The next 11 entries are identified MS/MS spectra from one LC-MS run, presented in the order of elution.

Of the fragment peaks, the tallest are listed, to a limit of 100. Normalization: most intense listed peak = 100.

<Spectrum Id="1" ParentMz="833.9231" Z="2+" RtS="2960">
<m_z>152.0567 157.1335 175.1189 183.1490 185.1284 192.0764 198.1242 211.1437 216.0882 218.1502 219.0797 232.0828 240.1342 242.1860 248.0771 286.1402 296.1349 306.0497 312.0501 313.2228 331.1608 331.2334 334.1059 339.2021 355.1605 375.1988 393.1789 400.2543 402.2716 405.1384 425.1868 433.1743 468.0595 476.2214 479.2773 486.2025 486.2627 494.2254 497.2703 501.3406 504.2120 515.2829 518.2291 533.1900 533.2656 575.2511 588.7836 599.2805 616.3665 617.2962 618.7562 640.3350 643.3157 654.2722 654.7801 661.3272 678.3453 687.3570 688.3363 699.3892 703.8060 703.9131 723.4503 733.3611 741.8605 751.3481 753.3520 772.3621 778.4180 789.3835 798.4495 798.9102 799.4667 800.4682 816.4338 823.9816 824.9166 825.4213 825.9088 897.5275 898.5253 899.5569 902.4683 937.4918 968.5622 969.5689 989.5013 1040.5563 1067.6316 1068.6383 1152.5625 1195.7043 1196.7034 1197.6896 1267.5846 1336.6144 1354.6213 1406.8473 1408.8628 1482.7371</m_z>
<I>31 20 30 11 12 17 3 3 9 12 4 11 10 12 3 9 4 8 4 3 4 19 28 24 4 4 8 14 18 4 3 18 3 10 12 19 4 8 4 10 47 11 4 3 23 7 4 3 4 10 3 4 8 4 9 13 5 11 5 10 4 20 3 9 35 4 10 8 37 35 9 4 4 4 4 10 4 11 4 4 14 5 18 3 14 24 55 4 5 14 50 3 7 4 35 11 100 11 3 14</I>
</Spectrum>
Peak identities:
y1+	175.1189
y3+	375.1988
y5+	533.2656
y6+	661.3272
y7+	789.3835
y8+	902.4683
y9+	989.5013
y10+	1152.5625
y11+	1267.5846
y12+	1354.6213
y13++	741.8605
b2+	185.1284
b3+	313.2228
b4+	400.2543
b5+	515.2829
b6+	678.3453
y6-H2O+	643.3157
y7-NH3+	772.3621
y12-H2O+	1336.6144
b5-H2O+	497.2703
a2+	157.1335
p-H2O++	824.9166
internal LK	242.1860
internal KSD	331.1608
internal KSDY	494.2254
ID: ALKSDYSIQQGTAER, 0.99
Protein: DUF2326 domain-containing protein (SPO1235, Q5LU23)

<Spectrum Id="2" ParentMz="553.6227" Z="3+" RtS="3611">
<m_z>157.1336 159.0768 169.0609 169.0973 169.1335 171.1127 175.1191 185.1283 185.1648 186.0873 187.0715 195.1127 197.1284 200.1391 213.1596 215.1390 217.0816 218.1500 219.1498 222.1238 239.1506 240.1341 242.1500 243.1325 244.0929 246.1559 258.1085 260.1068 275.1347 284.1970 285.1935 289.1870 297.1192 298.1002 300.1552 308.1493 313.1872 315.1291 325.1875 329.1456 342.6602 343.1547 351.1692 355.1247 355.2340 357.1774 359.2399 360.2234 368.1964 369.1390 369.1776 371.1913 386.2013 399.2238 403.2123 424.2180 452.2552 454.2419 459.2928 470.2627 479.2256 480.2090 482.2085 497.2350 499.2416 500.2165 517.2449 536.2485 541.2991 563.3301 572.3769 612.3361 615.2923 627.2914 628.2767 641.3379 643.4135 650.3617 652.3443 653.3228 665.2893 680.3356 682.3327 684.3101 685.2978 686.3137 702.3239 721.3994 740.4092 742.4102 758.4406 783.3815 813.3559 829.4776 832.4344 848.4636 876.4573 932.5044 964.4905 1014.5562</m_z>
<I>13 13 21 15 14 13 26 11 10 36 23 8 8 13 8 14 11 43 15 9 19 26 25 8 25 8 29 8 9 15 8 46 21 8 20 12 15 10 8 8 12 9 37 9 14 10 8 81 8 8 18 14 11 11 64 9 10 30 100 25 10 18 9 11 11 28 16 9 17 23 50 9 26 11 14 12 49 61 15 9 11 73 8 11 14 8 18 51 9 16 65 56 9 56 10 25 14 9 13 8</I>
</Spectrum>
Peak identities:
y2+	218.1500
y3+	289.1870
y4+	360.2234
y5+	459.2928
y6+	572.3769
y7+	643.4135
y8+	758.4406
y9+	829.4776
y11+	1014.5562
b3+	386.2013
b4+	517.2449
b6+	702.3239
y2-H2O+	200.1391
y10-H2O++	470.2627
b2-H2O+	239.1506
b2-NH3+	240.1341
b3-H2O+	368.1964
b3-NH3+	369.1776
b4-NH3+	500.2165
b5-H2O+	627.2914
b5-NH3+	628.2767
b6-H2O+	684.3101
b6-NH3+	685.2978
b6-H2O++	342.6602
b6-NH3++	343.1547
b7-NH3+	813.3559
internal VAA	242.1500
internal AIV	284.1970
internal DAI	300.1552
internal VAAA	313.1872
internal QAD	315.1291
internal AIVA	355.2340
internal ADAI	371.1913
internal DAIV	399.2238
ID: QKEMQGQADAIVAAAK, 0.99
Protein: ATP synthase subunit b (atpF, Q5LNH2)
Further peaks fit a co-eluting peptide: AADQASGFLAR (2+), giving y1+ 175.1191, y2+ 246.1559, b3+ 258.1085, y3+ 359.2399, y5+ 563.3301, y6+ 650.3617, y7+ 721.3994, y9+ 964.4905

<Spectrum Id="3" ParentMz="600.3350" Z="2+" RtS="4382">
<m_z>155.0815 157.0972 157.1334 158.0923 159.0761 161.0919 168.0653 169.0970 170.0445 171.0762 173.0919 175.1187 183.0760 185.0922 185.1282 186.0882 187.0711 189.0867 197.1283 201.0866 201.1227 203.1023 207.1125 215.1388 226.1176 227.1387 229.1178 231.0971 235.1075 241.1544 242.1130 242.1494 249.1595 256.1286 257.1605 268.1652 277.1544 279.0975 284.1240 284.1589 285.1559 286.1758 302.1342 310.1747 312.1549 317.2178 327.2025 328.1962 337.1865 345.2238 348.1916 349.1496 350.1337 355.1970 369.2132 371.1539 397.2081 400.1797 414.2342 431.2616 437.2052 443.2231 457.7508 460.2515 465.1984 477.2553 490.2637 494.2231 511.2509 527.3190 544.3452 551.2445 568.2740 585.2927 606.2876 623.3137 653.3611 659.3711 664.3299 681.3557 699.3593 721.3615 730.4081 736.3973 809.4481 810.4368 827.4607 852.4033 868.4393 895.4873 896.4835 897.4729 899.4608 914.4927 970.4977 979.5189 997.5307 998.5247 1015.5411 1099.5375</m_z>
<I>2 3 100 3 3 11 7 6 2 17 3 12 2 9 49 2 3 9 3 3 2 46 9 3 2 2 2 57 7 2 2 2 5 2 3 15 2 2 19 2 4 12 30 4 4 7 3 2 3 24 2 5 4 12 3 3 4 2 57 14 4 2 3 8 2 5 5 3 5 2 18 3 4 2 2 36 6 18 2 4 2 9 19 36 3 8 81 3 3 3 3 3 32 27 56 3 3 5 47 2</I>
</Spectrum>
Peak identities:
y3+	317.2178
y4+	431.2616
y5+	544.3452
y6+	659.3711
y7+	730.4081
y8+	827.4607
y8++	414.2342
y9+	914.4927
y9++	457.7508
y10+	1015.5411
b2+	185.1282
b3+	286.1758
y5-NH3+	527.3190
y8-H2O+	809.4481
y8-NH3+	810.4368
y9-H2O+	896.4835
y9-NH3+	897.4729
y10-H2O+	997.5307
b3-H2O+	268.1652
b4-H2O+	355.1970
a2+	157.1334
internal SP-CO	157.0972
internal AD-CO	159.0761
internal TS-CO	161.0919
internal PA	169.0970
internal TS-H2O	171.0762
internal SP	185.0922
internal AD	187.0711
internal TS	189.0867
internal IT-H2O	197.1283
internal DL-CO	201.1227
internal IT	215.1388
internal DL	229.1178
internal SPA	256.1286
internal PAD	284.1240
internal LNG	285.1559
internal SPAD	371.1539
internal PADL	397.2081
internal DLNG	400.1797
internal PADLN	511.2509
internal PADLNG	568.2740
ID: AITSPADLNGLK, 0.99
Protein: TRAP dicarboxylate transporter, DctP subunit, putative (SPO1721, Q5LSP4)
Further peaks fit a co-eluting peptide: TEAYIYDAVR (2+), giving y1+ 175.1187, b2+ 231.0971, b3+ 302.1342, y3+ 345.2238, y4+ 460.2515, b4+ 465.1984, y5+ 623.3137, y6+ 736.3973, y7+ 899.4608, y8+ 970.4977, y9+ 1099.5375

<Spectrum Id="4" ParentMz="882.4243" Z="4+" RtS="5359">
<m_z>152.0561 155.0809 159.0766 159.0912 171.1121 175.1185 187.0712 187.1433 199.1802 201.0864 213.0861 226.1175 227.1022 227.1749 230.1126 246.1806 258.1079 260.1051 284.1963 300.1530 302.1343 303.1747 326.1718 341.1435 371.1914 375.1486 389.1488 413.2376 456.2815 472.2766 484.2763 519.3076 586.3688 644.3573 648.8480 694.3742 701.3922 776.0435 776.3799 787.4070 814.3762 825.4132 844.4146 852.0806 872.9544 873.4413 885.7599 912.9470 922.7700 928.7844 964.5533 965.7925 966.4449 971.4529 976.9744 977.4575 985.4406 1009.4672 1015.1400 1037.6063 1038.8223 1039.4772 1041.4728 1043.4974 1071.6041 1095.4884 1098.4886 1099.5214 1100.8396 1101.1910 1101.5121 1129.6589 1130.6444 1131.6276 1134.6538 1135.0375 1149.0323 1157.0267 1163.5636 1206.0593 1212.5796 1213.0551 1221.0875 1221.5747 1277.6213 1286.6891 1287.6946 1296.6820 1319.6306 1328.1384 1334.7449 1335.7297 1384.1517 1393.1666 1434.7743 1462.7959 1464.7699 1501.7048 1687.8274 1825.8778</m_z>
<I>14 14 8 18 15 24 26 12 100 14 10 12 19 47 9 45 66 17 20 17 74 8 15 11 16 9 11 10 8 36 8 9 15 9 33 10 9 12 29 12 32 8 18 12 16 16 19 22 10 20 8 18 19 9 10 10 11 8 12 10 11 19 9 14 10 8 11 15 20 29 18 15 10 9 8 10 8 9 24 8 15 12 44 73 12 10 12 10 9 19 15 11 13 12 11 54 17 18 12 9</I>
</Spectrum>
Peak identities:
y2+	246.1806
y4+	472.2766
y9+	1037.6063
y9++	519.3076
y12+	1296.6820
y12++	648.8480
y15+	1687.8274
y15++	844.4146
y16++	912.9470
y19++	1099.5214
y20++	1135.0375
y21++	1163.5636
y21+++	776.0435
y22++	1221.0875
y22+++	814.3762
y23++	1277.6213
y23+++	852.0806
y24++	1328.1384
y24+++	885.7599
y25+++	928.7844
y26+++	971.4529
y27+++	1015.1400
y28+++	1038.8223
y30+++	1100.8396
b2+	227.1749
b3+	284.1963
b4+	413.2376
b5+	484.2763
y22-NH3++	1212.5796
y24-NH3++	1319.6306
y25-NH3++	1384.1517
a2+	199.1802
a5+	456.2815
internal GEA	258.1079
internal GAM	260.1051
internal LGE	300.1530
internal PEV	326.1718
internal LGEA	371.1914
internal MQE	389.1488
y21+++ iso1	776.3799
ID: LLGEAMQETIDGAMNKHFEDSGDRPALQPEVK, 0.90
Protein: Trigger factor (tig, Q5LR43)

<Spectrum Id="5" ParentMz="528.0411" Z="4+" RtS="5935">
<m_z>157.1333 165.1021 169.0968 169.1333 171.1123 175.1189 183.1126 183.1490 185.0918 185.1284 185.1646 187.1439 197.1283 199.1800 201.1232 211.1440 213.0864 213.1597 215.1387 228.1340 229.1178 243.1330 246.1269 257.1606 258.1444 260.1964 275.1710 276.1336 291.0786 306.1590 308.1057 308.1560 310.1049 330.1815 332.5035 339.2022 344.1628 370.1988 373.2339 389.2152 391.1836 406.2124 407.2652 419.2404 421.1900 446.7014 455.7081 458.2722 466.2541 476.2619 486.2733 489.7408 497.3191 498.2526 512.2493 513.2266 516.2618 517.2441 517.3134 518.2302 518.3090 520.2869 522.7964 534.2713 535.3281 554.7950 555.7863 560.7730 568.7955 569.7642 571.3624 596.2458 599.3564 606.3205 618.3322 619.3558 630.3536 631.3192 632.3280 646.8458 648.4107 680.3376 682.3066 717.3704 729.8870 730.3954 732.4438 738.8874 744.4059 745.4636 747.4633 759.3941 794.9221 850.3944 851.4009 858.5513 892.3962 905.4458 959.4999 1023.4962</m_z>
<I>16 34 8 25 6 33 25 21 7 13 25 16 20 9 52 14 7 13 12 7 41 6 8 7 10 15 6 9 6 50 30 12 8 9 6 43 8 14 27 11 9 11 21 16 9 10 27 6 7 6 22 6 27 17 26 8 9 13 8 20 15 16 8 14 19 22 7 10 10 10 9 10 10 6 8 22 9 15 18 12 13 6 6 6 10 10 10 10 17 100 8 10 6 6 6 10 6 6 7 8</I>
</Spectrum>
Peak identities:
y2+	260.1964
y3+	407.2652
y4+	535.3281
y5+	648.4107
y6+	745.4636
y6++	373.2339
y7+	858.5513
b2+	229.1178
b10++	569.7642
y4-H2O+	517.3134
b3-H2O+	308.1560
a2+	201.1232
internal PIQ	339.2022
internal PVM(ox)	344.1628
internal PIQF	486.2733
internal PIQFL	599.3564
ID: IDPVM(ox)HDGKEIIPIQFLK, 0.90
Protein: Saccharopine dehydrogenase (SPO0601, Q5LVU4)

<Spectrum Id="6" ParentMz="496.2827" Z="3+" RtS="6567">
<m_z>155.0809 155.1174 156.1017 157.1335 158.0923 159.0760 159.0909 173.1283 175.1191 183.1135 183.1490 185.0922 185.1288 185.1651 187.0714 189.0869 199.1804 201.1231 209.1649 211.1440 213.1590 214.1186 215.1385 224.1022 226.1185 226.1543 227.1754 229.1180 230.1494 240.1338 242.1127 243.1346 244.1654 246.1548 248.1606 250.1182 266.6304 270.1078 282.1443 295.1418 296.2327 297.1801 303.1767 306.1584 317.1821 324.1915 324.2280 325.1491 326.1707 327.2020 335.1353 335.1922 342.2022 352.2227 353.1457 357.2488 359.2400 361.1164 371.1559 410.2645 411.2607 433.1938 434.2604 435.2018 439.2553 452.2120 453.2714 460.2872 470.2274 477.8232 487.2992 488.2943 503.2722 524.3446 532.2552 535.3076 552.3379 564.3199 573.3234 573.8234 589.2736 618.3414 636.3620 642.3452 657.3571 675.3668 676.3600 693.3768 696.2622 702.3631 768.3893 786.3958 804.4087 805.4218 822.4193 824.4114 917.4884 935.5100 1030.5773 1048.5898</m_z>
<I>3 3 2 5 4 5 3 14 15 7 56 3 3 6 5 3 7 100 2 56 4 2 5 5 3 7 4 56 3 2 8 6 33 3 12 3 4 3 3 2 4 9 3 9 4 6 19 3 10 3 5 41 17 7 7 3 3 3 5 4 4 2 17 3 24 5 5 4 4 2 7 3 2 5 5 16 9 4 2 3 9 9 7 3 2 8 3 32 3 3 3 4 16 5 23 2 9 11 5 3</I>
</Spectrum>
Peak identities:
y2+	248.1606
y3+	335.1922
y4+	434.2604
y5+	535.3076
y6+	636.3620
y7+	693.3768
y8+	822.4193
y9+	935.5100
y10+	1048.5898
y11++	573.3234
b2+	229.1180
b3+	342.2022
b4+	439.2553
b5+	552.3379
y2-H2O+	230.1494
y3-H2O+	317.1821
y6-H2O+	618.3414
y7-H2O+	675.3668
y8-H2O+	804.4087
y9-H2O+	917.4884
y10-H2O+	1030.5773
y11-H2O++	564.3199
b3-H2O+	324.1915
a2+	201.1231
a4+	411.2607
a5+	524.3446
internal GT	159.0760
internal LP-CO	183.1490
internal EG	187.0714
internal ST	189.0869
internal LL-CO	199.1804
internal LP	211.1440
internal IE-CO	215.1385
internal LL	227.1754
internal IE	243.1346
internal LLP	324.2280
internal PLIE	453.2714
ID: DLLPLIEGTTVSTK, 0.99
Protein: ATP-dependent protease ATPase subunit HslU (hslU, Q5LLP0)

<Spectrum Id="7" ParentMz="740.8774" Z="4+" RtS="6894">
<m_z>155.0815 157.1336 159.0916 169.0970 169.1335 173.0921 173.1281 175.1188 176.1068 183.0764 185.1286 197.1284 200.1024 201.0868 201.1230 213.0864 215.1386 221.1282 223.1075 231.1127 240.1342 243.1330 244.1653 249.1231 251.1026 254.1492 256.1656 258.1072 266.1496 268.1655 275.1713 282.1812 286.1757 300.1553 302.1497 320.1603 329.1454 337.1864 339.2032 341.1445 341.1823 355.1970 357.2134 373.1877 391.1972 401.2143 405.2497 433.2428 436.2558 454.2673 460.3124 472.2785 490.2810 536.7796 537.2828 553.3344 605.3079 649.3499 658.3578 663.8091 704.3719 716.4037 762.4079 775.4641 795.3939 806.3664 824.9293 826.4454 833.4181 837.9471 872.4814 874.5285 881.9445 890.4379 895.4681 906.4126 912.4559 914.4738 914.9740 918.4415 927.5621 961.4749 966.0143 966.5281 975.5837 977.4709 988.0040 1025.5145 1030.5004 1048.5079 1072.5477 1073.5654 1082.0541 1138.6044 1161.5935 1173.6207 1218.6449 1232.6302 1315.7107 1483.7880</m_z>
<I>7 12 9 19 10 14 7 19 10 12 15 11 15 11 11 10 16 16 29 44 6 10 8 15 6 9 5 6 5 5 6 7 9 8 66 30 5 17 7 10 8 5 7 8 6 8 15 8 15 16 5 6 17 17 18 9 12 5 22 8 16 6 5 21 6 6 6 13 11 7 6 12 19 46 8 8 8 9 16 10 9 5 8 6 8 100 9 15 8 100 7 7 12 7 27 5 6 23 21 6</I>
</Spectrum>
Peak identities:
y1+	175.1188
y3+	401.2143
y19++	1025.5145
y20++	1082.0541
b2+	200.1024
b3+	329.1454
b12+	1138.6044
y9-NH3+	1073.5654
y9-NH3++	537.2828
y18-H2O++	988.0040
b2-NH3+	183.0764
ID: AQEADAVLLGAVGGPKYDDLDFSVKPER, 0.90
Protein: 3-isopropylmalate dehydrogenase (leuB, Q5LWZ5)

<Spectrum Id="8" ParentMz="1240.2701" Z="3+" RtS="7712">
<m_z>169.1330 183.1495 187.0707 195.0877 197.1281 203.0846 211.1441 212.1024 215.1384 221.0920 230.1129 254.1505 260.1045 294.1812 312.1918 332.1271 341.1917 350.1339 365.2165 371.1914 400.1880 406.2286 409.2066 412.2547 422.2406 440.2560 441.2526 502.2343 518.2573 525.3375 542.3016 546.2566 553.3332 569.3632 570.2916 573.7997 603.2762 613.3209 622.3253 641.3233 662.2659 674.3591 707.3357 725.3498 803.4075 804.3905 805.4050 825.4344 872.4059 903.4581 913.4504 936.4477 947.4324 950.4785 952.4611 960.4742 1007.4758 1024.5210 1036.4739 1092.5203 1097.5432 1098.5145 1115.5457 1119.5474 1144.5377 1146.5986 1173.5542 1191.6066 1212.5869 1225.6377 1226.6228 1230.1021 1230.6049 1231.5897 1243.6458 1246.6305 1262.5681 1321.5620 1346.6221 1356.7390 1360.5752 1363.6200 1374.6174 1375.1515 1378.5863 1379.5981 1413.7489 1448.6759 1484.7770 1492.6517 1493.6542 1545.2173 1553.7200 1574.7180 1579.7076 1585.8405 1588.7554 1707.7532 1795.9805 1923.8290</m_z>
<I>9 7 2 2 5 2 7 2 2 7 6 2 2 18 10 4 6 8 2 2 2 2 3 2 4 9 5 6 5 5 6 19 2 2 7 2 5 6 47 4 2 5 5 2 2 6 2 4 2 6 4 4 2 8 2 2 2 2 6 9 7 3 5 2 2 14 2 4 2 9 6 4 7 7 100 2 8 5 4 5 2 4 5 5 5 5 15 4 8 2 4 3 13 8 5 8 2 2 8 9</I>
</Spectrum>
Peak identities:
y3+	341.1917
y4+	440.2560
y6+	674.3591
y7+	803.4075
y8+	950.4785
y10+	1146.5986
y10++	573.7997
y11+	1243.6458
y11++	622.3253
y12+	1356.7390
y13+	1413.7489
y14+	1484.7770
y15+	1585.8405
y17+	1795.9805
b2+	221.0920
b3+	350.1339
b5+	546.2566
b6+	603.2762
b12+	1262.5681
b13+	1363.6200
b14+	1492.6517
b15+	1579.7076
b17+	1707.7532
b19+	1923.8290
y11-H2O+	1225.6377
y11-NH3+	1226.6228
y11-H2O++	613.3209
b2-H2O+	203.0846
b3-H2O+	332.1271
a5+	518.2573
internal PV-CO	169.1330
internal PL-CO	183.1495
internal GE	187.0707
internal GH	195.0877
internal PV	197.1281
internal PL	211.1441
internal GAT-H2O	212.1024
internal TL	215.1384
internal GAT	230.1129
internal PVG	254.1505
internal PPV	294.1812
internal PLT	312.1918
internal GLPP	365.2165
internal PPVF	441.2526
internal PLTAGL	553.3332
internal PPVFE	570.2916
b14+ iso1	1493.6542
ID: YGEPVGPSTC(cam)TLTESGATDPLTAGLPPVFEAYVGHK, 0.99
Protein: Glutamine amidotransferase, class-I (SPO1071, Q5LUI3)
Further peaks fit a co-eluting peptide: MAELGLPNFGPTFSVSC(cam)GNHGGDALVGVTQWDATSK (3+), giving y4+ 406.2286, b5+ 502.2343, y6+ 707.3357, y8+ 936.4477, y11+ 1191.6066

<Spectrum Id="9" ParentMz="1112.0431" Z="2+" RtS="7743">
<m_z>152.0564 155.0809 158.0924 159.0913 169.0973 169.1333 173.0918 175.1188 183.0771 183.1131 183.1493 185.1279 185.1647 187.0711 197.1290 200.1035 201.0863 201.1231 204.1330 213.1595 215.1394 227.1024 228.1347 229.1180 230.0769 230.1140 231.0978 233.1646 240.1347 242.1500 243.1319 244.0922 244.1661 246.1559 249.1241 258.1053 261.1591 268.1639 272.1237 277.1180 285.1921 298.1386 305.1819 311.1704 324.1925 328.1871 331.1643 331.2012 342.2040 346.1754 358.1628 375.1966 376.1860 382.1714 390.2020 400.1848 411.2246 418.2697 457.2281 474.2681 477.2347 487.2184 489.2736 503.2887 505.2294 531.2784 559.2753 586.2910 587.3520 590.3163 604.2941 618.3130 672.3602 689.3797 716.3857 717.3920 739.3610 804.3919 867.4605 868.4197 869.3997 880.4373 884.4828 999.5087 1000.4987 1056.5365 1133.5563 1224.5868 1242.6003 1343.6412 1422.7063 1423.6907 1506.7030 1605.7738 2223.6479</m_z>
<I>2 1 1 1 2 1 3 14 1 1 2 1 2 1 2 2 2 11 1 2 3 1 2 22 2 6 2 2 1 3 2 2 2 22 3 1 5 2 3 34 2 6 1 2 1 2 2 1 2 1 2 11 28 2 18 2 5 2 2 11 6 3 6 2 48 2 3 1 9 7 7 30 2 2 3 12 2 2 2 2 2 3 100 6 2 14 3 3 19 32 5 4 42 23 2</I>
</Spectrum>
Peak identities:
y1+	175.1188
y2+	246.1559
y3+	375.1966
y4+	474.2681
y5+	587.3520
y6+	716.3857
y8+	884.4828
y9+	999.5087
y10+	1056.5365
y12+	1242.6003
y13+	1343.6412
y14+	1506.7030
y15+	1605.7738
b2+	229.1180
b3+	376.1860
b4+	505.2294
b5+	618.3130
b7+	880.4373
b11+	1224.5868
y1-NH3+	158.0924
y8-NH3+	867.4605
b4-H2O+	487.2184
a2+	201.1231
a4+	477.2347
a5+	590.3163
internal PA	169.0973
internal AE-CO	173.0918
internal AE-H2O	183.0771
internal IV-CO	185.1647
internal EG	187.0711
internal AE	201.0863
internal IV	213.1595
internal EI-CO	215.1394
internal GGD	230.0769
internal TE	231.0978
internal LF-CO	233.1646
internal EI	243.1319
internal EGG	244.0922
internal FE-CO	249.1241
internal LF	261.1591
internal FE	277.1180
internal PAE	298.1386
internal EIV-H2O	324.1925
internal EIV	342.2040
internal LFE	390.2020
internal PAEI	411.2246
internal FEIV	489.2736
internal LFEI	503.2887
ID: DLFEIVYTEGGDPAEIVEAR, 0.99
Protein: Aspartyl/glutamyl-tRNA(Asn/Gln) amidotransferase subunit B (gatB, Q5LPK1)

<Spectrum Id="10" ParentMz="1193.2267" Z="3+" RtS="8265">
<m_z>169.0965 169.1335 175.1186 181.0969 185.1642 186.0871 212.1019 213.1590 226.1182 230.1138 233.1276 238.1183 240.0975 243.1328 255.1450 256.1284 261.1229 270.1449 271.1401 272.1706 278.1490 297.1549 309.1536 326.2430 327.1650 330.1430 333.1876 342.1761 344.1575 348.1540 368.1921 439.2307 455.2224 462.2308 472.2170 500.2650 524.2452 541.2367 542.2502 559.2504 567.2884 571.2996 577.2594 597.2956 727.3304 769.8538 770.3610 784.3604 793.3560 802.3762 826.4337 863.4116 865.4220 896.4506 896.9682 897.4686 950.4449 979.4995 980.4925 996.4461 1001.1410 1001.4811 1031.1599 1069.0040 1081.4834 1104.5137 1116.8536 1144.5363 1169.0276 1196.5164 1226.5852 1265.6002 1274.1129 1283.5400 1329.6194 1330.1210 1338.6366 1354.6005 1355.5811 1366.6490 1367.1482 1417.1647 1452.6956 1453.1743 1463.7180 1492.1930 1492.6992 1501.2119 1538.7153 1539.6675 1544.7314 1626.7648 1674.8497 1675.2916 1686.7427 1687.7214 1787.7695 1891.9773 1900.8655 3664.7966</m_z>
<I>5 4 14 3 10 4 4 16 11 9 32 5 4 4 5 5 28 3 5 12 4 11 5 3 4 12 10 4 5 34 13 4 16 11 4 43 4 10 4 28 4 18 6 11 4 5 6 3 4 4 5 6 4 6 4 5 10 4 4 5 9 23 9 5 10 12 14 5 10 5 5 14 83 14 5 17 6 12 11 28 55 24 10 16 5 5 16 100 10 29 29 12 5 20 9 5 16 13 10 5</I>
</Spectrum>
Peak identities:
y1+	175.1186
y3+	333.1876
y4+	462.2308
y7+	793.3560
y10++	597.2956
y13+	1538.7153
y13++	769.8538
y18++	1069.0040
y19++	1104.5137
y20++	1169.0276
y22++	1274.1129
y24++	1366.6490
y25++	1417.1647
y26++	1452.6956
y27++	1501.2119
y28++	1544.7314
y30+++	1116.8536
b3+	230.1138
b4+	327.1650
b6+	577.2594
y17-NH3++	996.4461
y22-NH3++	1265.6002
y23-NH3++	1329.6194
y27-H2O++	1492.1930
y27-NH3++	1492.6992
b3-H2O+	212.1019
b4-H2O+	309.1536
b5-H2O+	472.2170
b6-H2O+	559.2504
b8-H2O+	727.3304
internal GTP-H2O	238.1183
internal GTP	256.1284
internal PAT	270.1449
internal PYS-H2O	330.1430
internal PYS	348.1540
internal PATGQ	455.2224
y13++ iso1	770.3610
y24++ iso1	1367.1482
ID: AGTPYSPATGQPIEAQQVQDMVDRIMAMEEGTR, 0.99
Protein: UvrABC system protein A (uvrA, Q5LRB1)

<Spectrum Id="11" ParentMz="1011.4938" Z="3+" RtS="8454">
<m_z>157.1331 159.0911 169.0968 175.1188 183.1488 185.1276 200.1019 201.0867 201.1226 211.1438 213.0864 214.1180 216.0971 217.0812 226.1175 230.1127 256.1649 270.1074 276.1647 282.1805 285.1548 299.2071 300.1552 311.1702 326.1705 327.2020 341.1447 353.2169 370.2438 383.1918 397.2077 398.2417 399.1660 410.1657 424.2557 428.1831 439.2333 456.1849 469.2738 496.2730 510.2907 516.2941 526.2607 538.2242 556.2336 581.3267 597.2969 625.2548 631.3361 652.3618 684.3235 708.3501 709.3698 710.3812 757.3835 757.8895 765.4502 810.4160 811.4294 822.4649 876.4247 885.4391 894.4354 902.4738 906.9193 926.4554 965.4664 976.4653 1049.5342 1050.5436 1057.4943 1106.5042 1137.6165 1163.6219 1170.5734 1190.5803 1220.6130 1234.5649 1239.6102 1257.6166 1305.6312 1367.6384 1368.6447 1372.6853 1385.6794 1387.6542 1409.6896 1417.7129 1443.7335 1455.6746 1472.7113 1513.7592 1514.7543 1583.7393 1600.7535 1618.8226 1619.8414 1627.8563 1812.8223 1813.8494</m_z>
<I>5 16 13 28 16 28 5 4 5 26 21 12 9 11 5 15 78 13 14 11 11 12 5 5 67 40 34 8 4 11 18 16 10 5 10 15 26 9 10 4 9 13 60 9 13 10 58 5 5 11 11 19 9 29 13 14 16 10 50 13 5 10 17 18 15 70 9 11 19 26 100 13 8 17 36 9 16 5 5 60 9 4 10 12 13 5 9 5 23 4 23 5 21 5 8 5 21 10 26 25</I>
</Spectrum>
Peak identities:
y1+	175.1188
y2+	276.1647
y3+	439.2333
y4+	526.2607
y5+	597.2969
y6+	710.3812
y7+	811.4294
y8+	926.4554
y9+	1057.4943
y10+	1170.5734
y11+	1257.6166
y12+	1385.6794
y13+	1472.7113
y14+	1600.7535
y16+	1812.8223
y16++	906.9193
b3+	256.1649
b4+	327.2020
b5+	424.2557
b7+	652.3618
b8+	765.4502
b9+	822.4649
b12+	1220.6130
y7-H2O++	397.2077
y11-H2O+	1239.6102
y12-H2O+	1367.6384
y12-NH3+	1368.6447
y12-H2O++	684.3235
y13-NH3+	1455.6746
y14-NH3+	1583.7393
a4+	299.2071
internal AI-CO	157.1331
internal AP	169.0968
internal PL-CO	183.1488
internal AI	185.1276
internal SL	201.1226
internal PL	211.1438
internal PD	213.0864
internal QS	216.0971
internal DT	217.0812
internal GPD	270.1074
internal IAP	282.1805
internal PLD	326.1705
internal PDQ	341.1447
internal AIAP	353.2169
internal DLGP	383.1918
internal PDW	399.1660
internal GPDW	456.1849
internal PLDLG	496.2730
internal PDQSQ	556.2336
immonium W	159.0911
ID: AAIAPLDLGPDWPDQSQSLMDTLASYTR, 0.99
Protein: Amidohydrolase 3 domain-containing protein (SPO1605, Q5LT09)

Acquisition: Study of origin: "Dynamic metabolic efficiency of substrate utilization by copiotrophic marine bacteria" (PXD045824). The study covers Alteromonas macleodii and Ruegeria pomeroyi DSS-3. Experimental condition: strain: DSS-3; material: cells; medium: glucose + acetate. For digestion, trypsin was used. Spectrometer: Orbitrap Fusion.